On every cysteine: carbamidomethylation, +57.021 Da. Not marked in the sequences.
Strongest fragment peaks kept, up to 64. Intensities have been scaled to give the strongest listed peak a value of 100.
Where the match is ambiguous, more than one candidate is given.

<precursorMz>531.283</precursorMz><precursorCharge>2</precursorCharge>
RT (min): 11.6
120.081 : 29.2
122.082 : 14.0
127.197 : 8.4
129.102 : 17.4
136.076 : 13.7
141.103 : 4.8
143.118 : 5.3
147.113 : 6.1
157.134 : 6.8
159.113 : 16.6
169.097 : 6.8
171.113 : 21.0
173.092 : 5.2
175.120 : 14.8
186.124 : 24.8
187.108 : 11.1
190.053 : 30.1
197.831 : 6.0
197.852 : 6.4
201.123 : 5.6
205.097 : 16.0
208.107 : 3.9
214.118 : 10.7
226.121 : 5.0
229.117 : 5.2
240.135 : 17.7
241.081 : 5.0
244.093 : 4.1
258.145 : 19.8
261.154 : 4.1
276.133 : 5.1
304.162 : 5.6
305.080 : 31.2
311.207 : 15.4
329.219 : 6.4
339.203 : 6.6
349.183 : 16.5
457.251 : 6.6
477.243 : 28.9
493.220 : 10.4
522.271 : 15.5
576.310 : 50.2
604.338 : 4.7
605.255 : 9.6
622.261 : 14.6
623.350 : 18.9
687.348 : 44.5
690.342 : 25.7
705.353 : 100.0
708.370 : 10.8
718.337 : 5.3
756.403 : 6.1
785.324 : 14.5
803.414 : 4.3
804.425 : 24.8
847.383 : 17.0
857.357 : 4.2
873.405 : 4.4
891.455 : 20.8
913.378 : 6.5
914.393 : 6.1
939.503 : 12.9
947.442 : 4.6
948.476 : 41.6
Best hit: LGSVEVQSSR
Certainty: almost certain
Modified residues: none; Molecular formula: C43H76N14O17; Theoretical neutral mass: 1060.5513 Da; Cleavages seen: 8 of 9; Organism: Stylophora pistillata; Precursor neutral mass: 1060.551 Da
Peaks accounted for:
120.081 : 29.2 (?)
122.082 : 14.0 (?)
127.197 : 8.4 (?)
129.102 : 17.4 (?)
136.076 : 13.7 (?)
141.103 : 4.8 (?)
143.118 : 5.3 (a2)
147.113 : 6.1 (?)
157.134 : 6.8 (?)
159.113 : 16.6 (int SV-CO)
169.097 : 6.8 (int SV-H2O)
171.113 : 21.0 (b2)
173.092 : 5.2 (?)
175.120 : 14.8 (y1)
186.124 : 24.8 (?)
187.108 : 11.1 (int SV)
190.053 : 30.1 (?)
197.831 : 6.0 (?)
197.852 : 6.4 (?)
201.123 : 5.6 (int VE-CO)
205.097 : 16.0 (?)
208.107 : 3.9 (?)
214.118 : 10.7 (?)
226.121 : 5.0 (?)
229.117 : 5.2 (int VE)
240.135 : 17.7 (b3-H2O)
241.081 : 5.0 (?)
244.093 : 4.1 (?)
258.145 : 19.8 (b3)
261.154 : 4.1 (?)
276.133 : 5.1 (?)
304.162 : 5.6 (?)
305.080 : 31.2 (?)
311.207 : 15.4 (?)
329.219 : 6.4 (?)
339.203 : 6.6 (b4-H2O)
349.183 : 16.5 (y3)
457.251 : 6.6 (?)
477.243 : 28.9 (y4)
493.220 : 10.4 (?)
522.271 : 15.5 (?)
576.310 : 50.2 (y5)
604.338 : 4.7 (?)
605.255 : 9.6 (?)
622.261 : 14.6 (?)
623.350 : 18.9 (?)
687.348 : 44.5 (y6-H2O)
690.342 : 25.7 (?)
705.353 : 100.0 (y6)
708.370 : 10.8 (?)
718.337 : 5.3 (?)
756.403 : 6.1 (?)
785.324 : 14.5 (?)
803.414 : 4.3 (?)
804.425 : 24.8 (y7)
847.383 : 17.0 (?)
857.357 : 4.2 (?)
873.405 : 4.4 (?)
891.455 : 20.8 (y8)
913.378 : 6.5 (?)
914.393 : 6.1 (?)
939.503 : 12.9 (?)
947.442 : 4.6 (?)
948.476 : 41.6 (y9)

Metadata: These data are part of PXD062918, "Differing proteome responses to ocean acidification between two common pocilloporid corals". This one is from Stylophora pistillata. Experimental condition: material: whole body tissue; treatment: seawater pCO2 ~480 ppm (control); time: 62 days; medium: seawater at 28 C; method: Q Exactive HF, label-free. The proteins underwent trypsin digestion. The spectra were recorded with HCD fragmentation.